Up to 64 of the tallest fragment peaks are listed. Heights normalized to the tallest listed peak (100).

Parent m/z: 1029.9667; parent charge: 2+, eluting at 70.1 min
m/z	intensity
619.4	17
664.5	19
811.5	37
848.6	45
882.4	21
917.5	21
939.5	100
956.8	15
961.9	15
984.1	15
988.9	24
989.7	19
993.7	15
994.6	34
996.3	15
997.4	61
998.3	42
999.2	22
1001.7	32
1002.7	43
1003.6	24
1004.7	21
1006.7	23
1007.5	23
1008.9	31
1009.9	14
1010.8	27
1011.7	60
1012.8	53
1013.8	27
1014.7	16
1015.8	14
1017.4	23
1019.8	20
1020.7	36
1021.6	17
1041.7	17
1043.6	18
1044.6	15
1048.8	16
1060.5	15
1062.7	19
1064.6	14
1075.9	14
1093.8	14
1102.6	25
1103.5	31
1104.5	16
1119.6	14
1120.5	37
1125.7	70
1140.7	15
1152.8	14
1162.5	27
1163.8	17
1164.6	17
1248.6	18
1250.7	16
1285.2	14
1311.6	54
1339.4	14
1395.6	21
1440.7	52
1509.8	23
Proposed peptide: YIDNIEGEWGAFNDIM[Oxidation]R (secure)
Modified residues: oxidation on M16
Formula: C91H131N23O30S
Monoisotopic mass: 2057.9153 Da
Backbone bonds with an ion: 8 of 16
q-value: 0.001
Source protein: Cytoplasmic dynein 1 heavy chain 1 (Dync1h1, Q9JHU4)
Taxon: Mus musculus
Peptide ends: one end was not made by the enzyme
Order not shown by the fragments: Y1-I5, G7-E8, D14-R17
Annotated peaks:
b5 619.4
y5 664.5
y6 811.5
y7 882.4
b8-NH3 917.5
y8 939.5
p-H2O²⁺ 1020.7
b9-H2O 1102.6
b9-NH3 1103.5
b9-NH3 iso1 1104.5
b9 1120.5
y9 1125.7
b11 1248.6
y11 1311.6
b12 1395.6
y12 1440.7
b13 1509.8

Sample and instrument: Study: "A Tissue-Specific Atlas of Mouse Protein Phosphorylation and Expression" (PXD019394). The sample analysed here came from Mus musculus. The sample: run type: fraction series; material: brain; extract: whole proteome, in-gel tryptic digest; fraction: 1. Digest: trypsin. The instrument in this experiment was LTQ Orbitrap; ions were fragmented by CID. Expect fragment mass errors of up to 0.5 m/z.